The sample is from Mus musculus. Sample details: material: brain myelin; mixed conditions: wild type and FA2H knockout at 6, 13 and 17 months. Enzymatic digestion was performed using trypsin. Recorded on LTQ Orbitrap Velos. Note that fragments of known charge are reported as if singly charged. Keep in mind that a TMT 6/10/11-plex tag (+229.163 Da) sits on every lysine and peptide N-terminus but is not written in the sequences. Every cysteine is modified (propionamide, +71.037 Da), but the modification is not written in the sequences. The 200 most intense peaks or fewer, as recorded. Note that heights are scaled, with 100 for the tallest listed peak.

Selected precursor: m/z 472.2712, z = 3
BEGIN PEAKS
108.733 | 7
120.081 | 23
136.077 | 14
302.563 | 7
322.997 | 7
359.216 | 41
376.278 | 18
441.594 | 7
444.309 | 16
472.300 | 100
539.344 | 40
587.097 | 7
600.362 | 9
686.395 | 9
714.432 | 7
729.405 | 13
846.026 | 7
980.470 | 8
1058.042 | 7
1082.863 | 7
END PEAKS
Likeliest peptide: ELQEFYK
Confidence: confident
Modifications: only the fixed ones; Monoisotopic mass: 1413.7910 Da; Precursor error: +0.6 ppm; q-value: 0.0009; From protein: CD9 antigen (Cd9, P40240); Protein positions: 118-124; Precursor neutral mass: 1413.792 Da; Order taken from the database: L2-Q3
Fragment annotation: 120.081: F immonium, 136.077: Y immonium, 359.216: b1+, 376.278: y1+, 444.309: a2+, 539.344: y2+, 600.362: b3+, 729.405: b4+